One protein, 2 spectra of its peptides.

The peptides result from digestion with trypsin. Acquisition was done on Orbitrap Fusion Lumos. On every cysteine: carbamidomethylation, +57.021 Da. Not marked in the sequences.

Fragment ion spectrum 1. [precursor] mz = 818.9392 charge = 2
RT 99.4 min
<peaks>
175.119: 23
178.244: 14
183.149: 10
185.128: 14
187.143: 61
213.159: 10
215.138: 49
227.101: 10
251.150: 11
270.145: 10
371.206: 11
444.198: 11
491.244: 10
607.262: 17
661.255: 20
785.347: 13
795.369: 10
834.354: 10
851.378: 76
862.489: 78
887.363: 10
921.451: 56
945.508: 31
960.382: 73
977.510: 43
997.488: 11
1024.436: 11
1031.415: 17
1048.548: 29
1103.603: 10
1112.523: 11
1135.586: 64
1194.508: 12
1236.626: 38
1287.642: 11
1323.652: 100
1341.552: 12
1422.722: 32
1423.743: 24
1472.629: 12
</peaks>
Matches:
* TIVSTSADGAIFLWR, 99%
Assignments: 1323.652 [y12]; 862.489 [y7]; 1135.586 [y10]; 187.143 [a2]; 215.138 [b2]; 977.510 [y8]; 1236.626 [y11]; 1422.722 [y13]; 1048.548 [y9]; 175.119 [y1]; 185.128 [int(AI)]; 213.159 [int(IV)]

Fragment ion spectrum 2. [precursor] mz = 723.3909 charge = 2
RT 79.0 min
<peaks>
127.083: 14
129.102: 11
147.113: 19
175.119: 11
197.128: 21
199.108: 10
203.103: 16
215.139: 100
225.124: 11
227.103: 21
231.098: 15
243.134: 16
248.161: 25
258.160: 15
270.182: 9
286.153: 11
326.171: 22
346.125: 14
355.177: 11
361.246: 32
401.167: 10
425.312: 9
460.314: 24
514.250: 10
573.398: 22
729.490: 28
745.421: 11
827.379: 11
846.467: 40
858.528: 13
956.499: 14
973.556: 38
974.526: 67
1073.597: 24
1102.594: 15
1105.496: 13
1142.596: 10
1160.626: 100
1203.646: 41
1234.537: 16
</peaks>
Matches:
* VWSVQTSQELLR, 99%
Assignments: 1160.626 [y10]; 974.526 [y8]; 846.467 [y7]; 1073.597 [y9]; 258.160 [a2]; 355.177 [b3-H2O]; 175.119 [y1]; 286.153 [b2]; 745.421 [y6]

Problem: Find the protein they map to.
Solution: Cilia- and flagella-associated protein 52 (g.14670, A0A1B6GZ07, Cuerna arida).

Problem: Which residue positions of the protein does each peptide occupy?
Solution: VWSVQTSQELLR (398-409), TIVSTSADGAIFLWR (641-655).

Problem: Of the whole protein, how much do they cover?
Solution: The protein has 734 residues and they cover 27 of them (4%).